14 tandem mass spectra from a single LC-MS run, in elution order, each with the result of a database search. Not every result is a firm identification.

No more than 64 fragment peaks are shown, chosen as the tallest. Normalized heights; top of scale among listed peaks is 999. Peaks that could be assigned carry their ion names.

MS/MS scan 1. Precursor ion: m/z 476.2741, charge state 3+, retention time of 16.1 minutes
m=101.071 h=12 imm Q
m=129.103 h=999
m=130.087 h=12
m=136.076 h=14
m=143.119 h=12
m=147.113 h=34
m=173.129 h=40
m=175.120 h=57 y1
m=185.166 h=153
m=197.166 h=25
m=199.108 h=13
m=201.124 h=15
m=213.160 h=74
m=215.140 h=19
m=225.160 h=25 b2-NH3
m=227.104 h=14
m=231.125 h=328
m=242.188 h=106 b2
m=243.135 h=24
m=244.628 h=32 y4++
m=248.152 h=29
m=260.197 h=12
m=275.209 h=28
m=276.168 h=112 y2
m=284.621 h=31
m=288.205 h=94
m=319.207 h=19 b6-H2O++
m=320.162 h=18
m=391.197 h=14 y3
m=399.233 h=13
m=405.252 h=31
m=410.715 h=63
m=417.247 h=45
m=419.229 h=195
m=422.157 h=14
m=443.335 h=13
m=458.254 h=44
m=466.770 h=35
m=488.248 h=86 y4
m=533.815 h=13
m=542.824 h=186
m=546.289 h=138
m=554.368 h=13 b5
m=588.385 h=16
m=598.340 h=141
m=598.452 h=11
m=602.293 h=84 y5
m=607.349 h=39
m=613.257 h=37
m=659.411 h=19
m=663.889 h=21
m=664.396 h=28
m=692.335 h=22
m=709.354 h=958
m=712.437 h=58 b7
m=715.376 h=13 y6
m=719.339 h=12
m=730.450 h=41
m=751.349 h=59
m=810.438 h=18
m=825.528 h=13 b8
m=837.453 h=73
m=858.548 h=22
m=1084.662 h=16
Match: KILAQTGINPDTR
Estimated confidence: 0.90
Molecular formula: C61H107N19O20; Precursor error: +4.5 ppm

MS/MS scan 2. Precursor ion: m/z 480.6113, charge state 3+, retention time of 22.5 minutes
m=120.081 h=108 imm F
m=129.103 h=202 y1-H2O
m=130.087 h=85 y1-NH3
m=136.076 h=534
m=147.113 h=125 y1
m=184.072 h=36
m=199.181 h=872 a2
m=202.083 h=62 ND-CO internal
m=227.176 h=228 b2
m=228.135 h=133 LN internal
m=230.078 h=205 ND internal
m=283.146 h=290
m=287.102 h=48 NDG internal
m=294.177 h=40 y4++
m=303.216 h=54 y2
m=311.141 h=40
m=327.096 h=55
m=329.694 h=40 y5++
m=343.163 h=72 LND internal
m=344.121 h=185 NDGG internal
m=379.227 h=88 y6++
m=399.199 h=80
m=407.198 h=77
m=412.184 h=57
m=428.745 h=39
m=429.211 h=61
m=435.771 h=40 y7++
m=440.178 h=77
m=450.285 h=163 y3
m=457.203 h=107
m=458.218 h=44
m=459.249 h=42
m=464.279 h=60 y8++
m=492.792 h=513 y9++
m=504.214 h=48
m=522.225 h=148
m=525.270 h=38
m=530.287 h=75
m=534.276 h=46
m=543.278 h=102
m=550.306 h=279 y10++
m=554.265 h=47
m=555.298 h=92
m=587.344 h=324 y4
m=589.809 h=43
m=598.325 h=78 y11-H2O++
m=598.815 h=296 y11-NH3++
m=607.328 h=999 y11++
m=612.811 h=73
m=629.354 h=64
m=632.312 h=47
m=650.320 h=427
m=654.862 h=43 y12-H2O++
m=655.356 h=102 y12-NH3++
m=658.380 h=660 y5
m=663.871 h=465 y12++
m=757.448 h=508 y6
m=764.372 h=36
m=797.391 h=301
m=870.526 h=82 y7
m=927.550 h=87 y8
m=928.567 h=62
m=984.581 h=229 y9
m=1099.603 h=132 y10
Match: ILNDGGLVAHFRK
Estimated confidence: 0.99
Molecular formula: C65H106N20O17; Precursor error: +5.3 ppm

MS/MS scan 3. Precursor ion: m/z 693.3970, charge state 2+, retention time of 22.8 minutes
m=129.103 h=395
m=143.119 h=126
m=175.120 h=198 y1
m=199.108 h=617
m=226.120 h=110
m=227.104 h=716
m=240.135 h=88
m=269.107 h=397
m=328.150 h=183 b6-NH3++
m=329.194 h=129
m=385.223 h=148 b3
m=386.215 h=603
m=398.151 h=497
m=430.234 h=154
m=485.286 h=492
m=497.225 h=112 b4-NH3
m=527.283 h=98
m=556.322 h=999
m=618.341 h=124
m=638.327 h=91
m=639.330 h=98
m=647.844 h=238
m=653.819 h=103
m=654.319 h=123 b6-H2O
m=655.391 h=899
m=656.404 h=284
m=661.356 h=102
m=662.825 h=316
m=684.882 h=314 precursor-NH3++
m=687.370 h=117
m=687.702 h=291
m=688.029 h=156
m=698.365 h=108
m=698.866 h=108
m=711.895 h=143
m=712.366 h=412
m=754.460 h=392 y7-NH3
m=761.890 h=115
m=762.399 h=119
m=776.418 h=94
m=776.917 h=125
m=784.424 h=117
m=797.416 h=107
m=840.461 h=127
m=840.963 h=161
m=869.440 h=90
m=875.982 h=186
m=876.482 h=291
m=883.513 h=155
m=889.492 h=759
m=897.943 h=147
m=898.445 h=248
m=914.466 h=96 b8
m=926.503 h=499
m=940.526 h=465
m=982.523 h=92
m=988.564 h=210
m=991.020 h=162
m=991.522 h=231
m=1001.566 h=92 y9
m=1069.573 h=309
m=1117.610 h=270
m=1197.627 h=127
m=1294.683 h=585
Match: RLDETGEIIIAR
Estimated confidence: 0.90
Molecular formula: C59H104N18O20; Precursor error: +8.7 ppm

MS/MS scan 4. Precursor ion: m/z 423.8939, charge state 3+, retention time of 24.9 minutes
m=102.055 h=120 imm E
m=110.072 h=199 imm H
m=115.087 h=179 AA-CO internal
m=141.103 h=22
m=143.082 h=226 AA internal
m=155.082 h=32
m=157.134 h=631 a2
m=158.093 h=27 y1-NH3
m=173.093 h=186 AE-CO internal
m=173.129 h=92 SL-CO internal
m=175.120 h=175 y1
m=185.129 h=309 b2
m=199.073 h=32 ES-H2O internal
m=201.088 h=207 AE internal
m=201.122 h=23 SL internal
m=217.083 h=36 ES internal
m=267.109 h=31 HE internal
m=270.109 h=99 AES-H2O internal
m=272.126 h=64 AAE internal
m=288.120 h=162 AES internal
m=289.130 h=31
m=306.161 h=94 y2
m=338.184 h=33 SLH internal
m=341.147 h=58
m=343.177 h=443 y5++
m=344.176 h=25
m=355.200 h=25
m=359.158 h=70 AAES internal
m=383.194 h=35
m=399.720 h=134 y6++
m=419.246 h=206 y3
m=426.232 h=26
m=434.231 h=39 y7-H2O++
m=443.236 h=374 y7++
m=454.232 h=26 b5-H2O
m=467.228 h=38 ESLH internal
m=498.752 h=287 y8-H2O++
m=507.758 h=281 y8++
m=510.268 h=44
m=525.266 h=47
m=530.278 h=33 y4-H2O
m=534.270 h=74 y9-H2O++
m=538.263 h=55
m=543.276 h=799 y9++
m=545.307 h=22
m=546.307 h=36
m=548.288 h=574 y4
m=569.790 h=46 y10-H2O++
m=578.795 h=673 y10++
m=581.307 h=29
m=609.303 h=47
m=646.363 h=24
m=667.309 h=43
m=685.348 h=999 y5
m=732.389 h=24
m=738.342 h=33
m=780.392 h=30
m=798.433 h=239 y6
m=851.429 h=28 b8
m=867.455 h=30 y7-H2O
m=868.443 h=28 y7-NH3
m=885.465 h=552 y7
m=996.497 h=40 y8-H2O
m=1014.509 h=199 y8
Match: LAAESLHELMR
Estimated confidence: 0.99
Molecular formula: C54H92N16O17S; Precursor error: +4.1 ppm

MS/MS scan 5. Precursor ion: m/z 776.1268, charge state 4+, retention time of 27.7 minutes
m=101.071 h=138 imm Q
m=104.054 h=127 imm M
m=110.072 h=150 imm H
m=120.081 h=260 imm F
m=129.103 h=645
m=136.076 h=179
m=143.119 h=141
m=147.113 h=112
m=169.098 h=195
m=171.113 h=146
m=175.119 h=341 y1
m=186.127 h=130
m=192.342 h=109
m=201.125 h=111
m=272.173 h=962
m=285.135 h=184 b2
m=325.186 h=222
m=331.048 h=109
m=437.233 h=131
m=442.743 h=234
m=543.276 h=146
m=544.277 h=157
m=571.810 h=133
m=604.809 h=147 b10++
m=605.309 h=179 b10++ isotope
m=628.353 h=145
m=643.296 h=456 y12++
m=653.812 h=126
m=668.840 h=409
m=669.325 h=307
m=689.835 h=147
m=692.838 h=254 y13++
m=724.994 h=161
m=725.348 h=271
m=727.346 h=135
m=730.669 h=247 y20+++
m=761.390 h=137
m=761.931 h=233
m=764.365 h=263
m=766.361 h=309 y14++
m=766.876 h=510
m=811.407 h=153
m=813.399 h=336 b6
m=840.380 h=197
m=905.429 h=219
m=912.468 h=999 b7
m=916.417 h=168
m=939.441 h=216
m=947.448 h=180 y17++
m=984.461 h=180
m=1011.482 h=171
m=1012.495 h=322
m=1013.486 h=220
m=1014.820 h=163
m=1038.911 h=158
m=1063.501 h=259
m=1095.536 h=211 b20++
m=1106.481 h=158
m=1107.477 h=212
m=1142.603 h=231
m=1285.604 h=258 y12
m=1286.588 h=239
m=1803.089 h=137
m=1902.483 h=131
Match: FHDKWVVPAQNTM[+15.9949]FVGGSTAHGVWEER
Estimated confidence: 0.90
Molecular formula: C140H201N39O40S; Precursor error: +5.4 ppm

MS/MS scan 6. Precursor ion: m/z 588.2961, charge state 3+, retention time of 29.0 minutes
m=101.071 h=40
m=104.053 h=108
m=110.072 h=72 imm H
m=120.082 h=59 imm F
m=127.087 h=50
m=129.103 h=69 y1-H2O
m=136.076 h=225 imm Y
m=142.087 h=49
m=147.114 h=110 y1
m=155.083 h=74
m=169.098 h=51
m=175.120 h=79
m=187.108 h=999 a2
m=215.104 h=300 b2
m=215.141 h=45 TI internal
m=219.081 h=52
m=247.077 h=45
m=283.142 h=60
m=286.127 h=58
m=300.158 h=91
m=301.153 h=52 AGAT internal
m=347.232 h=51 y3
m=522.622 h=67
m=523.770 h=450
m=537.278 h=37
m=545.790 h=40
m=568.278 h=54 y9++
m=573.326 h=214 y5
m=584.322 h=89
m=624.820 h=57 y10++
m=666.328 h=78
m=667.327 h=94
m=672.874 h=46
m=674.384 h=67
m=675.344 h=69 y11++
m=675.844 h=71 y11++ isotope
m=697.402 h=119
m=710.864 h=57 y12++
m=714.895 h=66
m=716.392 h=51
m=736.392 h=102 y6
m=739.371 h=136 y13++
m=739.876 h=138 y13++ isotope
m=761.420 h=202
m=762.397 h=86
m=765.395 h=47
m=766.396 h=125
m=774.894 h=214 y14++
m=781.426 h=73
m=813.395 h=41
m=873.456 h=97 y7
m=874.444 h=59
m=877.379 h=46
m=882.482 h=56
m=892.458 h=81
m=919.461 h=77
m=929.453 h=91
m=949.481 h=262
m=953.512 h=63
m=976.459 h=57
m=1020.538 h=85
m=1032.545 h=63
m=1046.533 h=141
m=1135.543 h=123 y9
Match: DVAGATIDFHYPETVK
Estimated confidence: 0.99
Molecular formula: C80H119N19O26; Precursor error: +5.2 ppm

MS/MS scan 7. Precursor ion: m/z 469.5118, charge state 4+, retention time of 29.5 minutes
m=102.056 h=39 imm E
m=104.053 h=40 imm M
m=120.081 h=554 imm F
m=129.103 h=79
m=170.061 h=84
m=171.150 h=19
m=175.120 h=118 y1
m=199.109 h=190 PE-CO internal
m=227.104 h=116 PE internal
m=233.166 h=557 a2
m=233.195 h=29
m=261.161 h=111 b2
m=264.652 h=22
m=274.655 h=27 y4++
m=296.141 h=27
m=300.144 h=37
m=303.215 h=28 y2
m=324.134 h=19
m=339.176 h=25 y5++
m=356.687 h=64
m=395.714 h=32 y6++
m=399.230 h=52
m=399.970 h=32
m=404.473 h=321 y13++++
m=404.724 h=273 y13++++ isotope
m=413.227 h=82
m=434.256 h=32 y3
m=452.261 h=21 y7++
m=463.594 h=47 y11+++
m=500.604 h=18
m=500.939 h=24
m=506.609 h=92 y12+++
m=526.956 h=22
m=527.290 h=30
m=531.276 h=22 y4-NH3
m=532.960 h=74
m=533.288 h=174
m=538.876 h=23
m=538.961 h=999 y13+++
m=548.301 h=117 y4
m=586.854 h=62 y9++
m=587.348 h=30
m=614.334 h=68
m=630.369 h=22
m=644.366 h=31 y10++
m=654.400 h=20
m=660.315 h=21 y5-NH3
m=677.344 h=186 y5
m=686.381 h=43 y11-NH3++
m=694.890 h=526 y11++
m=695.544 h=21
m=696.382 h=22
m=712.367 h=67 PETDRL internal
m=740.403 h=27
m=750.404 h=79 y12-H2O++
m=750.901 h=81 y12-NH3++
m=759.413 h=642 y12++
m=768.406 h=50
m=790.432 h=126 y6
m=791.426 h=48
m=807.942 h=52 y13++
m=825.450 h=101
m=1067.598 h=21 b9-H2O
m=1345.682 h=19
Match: LFPETDRLIIENMKR
Estimated confidence: 0.99
Molecular formula: C83H139N23O24S; Precursor error: +5.2 ppm

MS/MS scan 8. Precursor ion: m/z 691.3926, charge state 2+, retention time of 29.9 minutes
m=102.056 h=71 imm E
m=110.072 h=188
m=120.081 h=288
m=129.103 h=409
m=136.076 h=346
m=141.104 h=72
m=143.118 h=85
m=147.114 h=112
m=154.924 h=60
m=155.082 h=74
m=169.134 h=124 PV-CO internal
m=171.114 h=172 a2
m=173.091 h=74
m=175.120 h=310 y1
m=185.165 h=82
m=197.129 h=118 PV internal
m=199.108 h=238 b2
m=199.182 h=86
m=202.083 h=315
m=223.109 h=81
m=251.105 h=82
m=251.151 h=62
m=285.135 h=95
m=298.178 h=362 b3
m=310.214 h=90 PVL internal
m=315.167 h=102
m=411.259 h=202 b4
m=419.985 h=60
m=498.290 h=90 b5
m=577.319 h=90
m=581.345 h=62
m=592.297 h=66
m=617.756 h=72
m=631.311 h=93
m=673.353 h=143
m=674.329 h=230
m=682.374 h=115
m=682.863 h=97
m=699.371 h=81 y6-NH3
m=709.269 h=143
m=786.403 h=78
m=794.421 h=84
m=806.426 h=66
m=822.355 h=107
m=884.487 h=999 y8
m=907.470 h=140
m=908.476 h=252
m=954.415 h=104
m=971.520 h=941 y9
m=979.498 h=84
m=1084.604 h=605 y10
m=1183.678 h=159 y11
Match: TPVLSPALAEVER
Estimated confidence: 0.90
Molecular formula: C61H104N16O20; Precursor error: +6.8 ppm

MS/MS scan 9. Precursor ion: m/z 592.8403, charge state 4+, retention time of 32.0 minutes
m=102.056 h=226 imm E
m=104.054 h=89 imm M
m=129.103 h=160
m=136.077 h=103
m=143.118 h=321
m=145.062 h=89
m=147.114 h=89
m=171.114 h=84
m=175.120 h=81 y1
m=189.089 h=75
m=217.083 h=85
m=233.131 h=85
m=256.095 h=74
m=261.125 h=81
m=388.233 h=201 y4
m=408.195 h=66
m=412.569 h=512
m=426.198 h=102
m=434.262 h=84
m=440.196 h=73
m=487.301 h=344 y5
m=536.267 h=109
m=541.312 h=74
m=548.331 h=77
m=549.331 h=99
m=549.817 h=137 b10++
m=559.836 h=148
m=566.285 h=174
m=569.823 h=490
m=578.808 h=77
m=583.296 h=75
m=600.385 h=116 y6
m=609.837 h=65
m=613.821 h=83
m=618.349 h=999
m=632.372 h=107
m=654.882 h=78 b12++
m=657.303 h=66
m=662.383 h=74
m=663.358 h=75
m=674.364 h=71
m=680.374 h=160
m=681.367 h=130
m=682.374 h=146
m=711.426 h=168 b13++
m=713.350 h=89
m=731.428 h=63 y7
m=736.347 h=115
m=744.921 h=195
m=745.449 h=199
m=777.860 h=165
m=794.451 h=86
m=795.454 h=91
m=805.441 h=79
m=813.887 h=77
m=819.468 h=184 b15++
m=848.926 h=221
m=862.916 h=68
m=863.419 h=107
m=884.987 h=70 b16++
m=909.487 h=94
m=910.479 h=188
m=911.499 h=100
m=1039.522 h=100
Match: KVNIVVHGHNPLLSEMIVAAAR
Estimated confidence: 0.90
Molecular formula: C105H178N32O28S; Precursor error: +4.7 ppm

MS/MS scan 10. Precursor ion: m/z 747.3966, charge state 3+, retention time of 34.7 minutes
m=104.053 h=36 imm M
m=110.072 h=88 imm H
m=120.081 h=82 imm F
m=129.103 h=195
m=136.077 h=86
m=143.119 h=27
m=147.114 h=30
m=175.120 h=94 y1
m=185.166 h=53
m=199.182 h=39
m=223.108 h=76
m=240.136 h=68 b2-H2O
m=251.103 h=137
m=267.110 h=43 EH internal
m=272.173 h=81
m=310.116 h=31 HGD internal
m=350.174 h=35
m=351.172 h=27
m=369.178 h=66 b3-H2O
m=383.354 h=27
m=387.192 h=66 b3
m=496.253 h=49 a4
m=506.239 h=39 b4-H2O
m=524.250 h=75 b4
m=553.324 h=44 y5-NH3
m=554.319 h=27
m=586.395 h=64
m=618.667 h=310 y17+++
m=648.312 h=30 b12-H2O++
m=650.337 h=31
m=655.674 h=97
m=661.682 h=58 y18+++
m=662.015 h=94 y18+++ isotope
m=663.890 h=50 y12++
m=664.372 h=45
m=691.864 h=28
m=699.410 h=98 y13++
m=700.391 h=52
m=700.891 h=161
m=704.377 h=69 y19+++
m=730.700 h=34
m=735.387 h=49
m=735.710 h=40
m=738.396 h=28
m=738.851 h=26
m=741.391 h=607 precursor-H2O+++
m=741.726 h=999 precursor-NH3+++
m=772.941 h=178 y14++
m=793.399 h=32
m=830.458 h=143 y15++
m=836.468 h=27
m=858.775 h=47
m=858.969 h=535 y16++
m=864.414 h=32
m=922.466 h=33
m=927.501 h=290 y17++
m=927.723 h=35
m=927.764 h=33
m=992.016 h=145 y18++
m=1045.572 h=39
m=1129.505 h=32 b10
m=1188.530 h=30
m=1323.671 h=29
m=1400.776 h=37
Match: EKEHGDFATNLAMLLARPAR
Estimated confidence: 0.90
Molecular formula: C97H158N30O29S; Precursor error: +6.6 ppm

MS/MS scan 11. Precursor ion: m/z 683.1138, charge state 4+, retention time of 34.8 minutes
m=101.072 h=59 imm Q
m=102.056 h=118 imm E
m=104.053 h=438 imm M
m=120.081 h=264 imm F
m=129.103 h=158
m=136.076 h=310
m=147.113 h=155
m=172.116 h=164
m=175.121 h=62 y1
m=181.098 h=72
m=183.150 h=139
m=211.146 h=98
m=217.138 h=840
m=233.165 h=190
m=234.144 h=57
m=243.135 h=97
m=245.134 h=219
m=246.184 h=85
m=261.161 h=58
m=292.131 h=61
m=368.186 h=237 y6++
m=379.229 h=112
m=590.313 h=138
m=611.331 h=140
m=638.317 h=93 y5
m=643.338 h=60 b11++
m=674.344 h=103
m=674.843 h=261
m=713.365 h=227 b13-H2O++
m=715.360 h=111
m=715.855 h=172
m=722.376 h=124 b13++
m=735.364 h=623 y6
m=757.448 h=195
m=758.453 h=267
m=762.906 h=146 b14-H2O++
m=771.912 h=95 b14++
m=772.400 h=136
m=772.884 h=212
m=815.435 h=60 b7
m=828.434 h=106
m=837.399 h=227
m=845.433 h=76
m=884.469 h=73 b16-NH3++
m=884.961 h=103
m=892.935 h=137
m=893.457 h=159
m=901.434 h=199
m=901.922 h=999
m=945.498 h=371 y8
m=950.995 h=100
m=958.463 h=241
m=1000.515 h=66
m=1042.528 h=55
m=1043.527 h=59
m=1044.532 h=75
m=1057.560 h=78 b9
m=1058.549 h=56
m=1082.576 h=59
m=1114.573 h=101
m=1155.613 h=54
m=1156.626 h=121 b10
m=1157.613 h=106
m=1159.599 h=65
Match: SKQEKDVIEVEGTVIEPLPNAMFR
Estimated confidence: 0.90
Molecular formula: C120H197N31O39S; Precursor error: +5.7 ppm

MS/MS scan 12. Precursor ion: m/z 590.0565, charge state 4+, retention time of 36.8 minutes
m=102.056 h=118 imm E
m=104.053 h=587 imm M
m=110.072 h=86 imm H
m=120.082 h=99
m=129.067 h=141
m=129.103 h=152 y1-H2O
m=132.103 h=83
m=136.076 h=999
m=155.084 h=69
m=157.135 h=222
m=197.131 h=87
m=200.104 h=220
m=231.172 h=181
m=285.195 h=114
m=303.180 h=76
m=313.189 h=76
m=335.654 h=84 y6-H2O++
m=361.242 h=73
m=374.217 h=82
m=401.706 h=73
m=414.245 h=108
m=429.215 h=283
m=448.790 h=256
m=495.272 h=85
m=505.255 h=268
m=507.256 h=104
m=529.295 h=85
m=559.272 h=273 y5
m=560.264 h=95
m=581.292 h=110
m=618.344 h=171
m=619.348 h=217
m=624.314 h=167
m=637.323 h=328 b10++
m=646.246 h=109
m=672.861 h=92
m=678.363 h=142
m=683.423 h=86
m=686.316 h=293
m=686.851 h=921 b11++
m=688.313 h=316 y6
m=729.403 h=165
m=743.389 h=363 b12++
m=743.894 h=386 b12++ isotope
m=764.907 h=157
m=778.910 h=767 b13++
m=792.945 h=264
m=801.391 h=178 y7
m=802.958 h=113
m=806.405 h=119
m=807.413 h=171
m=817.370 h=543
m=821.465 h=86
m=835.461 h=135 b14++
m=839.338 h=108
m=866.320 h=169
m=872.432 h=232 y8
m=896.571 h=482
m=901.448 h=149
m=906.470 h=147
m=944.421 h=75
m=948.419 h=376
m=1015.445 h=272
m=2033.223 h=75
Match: RLTMEEIRDEVIALESMGHK
Estimated confidence: 0.90
Molecular formula: C99H169N29O33S2; Precursor error: +3.8 ppm

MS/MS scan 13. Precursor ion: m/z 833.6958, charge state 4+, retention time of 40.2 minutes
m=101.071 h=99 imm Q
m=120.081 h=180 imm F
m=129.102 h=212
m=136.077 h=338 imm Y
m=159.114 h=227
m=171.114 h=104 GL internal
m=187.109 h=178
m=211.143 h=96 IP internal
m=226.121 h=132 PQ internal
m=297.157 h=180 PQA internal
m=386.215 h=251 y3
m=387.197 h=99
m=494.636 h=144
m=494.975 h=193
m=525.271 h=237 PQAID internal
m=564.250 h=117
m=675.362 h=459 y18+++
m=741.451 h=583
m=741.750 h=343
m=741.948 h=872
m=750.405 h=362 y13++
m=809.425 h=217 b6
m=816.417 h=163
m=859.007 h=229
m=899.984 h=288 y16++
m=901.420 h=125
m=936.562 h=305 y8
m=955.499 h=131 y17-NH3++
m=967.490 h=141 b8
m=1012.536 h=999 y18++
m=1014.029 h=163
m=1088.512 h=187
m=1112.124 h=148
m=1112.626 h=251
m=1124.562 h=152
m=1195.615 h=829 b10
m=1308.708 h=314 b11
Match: TRYFLQTGLDIPQAIDPVDHDPIQIVPNR
Estimated confidence: 0.90
Molecular formula: C150H235N41O45; Precursor error: +5.4 ppm

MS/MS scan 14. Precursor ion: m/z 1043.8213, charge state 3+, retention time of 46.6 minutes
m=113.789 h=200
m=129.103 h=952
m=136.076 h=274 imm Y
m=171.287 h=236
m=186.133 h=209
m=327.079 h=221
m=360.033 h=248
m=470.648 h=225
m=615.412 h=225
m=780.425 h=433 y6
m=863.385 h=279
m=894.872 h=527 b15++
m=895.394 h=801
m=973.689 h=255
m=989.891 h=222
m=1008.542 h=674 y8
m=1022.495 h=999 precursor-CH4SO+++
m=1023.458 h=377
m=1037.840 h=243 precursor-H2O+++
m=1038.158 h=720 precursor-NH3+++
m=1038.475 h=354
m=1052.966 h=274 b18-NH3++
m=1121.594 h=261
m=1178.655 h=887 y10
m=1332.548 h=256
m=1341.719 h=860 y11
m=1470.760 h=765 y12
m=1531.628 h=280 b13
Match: DTDRDFFM[+15.9949]SAEEAKEYGIIDEVLTYR
Estimated confidence: 0.60

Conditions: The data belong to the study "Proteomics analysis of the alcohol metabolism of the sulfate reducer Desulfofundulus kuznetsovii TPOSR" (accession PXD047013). The sample comes from Desulfofundulus sp. TPOSR. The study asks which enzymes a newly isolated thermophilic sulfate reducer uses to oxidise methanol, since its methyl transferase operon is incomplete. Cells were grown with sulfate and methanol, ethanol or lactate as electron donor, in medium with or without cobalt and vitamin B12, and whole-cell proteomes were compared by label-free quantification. Sample conditions: strain: TPOSR (DSM 110707); genome: GCF_011393055.1; material: cells; treatment: lactate (20 mM) as electron donor; time: mid-exponential phase. The peptides come from proteins digested with trypsin. Instrument = Orbitrap Exploris 480; fragmentation = HCD.